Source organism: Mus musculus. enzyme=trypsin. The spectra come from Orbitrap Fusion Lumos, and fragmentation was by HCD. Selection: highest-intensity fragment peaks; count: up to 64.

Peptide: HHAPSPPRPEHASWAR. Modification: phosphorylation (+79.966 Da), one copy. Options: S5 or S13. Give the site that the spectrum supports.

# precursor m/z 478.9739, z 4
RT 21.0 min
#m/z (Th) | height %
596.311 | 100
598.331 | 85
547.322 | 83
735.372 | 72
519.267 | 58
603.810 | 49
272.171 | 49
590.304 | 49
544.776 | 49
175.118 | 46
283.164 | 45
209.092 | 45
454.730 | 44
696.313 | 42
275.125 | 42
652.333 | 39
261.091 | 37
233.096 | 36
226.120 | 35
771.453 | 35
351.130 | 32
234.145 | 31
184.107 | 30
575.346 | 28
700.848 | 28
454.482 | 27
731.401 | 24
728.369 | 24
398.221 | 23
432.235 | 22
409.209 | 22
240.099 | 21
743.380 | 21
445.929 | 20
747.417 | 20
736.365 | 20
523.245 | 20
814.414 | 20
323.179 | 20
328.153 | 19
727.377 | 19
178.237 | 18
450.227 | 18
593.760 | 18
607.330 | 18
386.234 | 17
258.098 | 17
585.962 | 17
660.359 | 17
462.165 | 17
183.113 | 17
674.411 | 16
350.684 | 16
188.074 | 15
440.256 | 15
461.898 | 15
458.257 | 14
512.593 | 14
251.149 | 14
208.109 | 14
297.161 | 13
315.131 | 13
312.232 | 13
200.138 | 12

The observation of y4 at 519.267, y5 at 590.304 and y10++ at 603.810 is consistent with S5 and inconsistent with S13. The position is S5, as in HHAPS(ph)PPRPEHASWAR.

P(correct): 0.99
Ion assignments: y1 (175.118), y3 (432.235), y4 (519.267), y5 (590.304), y10++ (603.810), y11++ (652.333), y13+++ (523.245), b2 (275.125), b10++ (593.760), y3-NH3++ (208.109), y13-H3PO4++ (735.372), b3-H2O (328.153), b10-H3PO4++ (544.776), precursor-H3PO4++++ (454.482), precursor-H3PO4++++ M+1 (454.730)